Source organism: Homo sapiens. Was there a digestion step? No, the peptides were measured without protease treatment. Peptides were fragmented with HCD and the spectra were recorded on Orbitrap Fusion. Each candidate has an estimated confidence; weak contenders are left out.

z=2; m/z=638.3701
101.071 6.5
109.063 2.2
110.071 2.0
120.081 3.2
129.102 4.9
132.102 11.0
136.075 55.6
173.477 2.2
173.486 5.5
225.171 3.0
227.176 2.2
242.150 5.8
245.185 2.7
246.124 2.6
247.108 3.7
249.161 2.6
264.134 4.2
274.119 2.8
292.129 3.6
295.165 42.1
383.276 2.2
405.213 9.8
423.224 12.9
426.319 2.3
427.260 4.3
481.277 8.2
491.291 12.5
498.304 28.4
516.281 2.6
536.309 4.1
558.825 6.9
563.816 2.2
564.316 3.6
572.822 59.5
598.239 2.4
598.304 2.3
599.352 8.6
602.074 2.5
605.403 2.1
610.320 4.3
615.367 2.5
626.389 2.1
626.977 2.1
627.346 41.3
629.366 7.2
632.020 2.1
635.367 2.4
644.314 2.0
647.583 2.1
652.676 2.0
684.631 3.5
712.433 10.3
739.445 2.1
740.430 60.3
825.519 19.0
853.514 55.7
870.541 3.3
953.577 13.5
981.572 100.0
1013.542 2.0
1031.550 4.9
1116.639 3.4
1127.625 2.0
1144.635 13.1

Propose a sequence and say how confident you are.
RLLDEIIQYI [99%]

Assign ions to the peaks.
132.102 y1
295.165 y2
423.224 y3
536.309 y4
383.276 b3
498.304 b4
627.346 b5
740.430 b6
853.514 b7
427.260 b7(2+)
981.572 b8
491.291 b8(2+)
1144.635 b9
572.822 b9(2+)
405.213 y3-18
481.277 b4-17
610.320 b5-17
563.816 b9-18(2+)
599.352 a5
712.433 a6
825.519 a7
953.577 a8
1116.639 a9
629.366 prec-18(2+)
227.176 int(LL)
242.150 int(IQ)
264.134 int(QY-28)
292.129 int(QY)
101.071 Q immonium
136.075 Y immonium

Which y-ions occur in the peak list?
y1, y2, y3 and y4.

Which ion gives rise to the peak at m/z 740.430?
Ion: b6. m/z: 740.430. Corresponds to the first 6 residues (RLLDEI), charge 1+.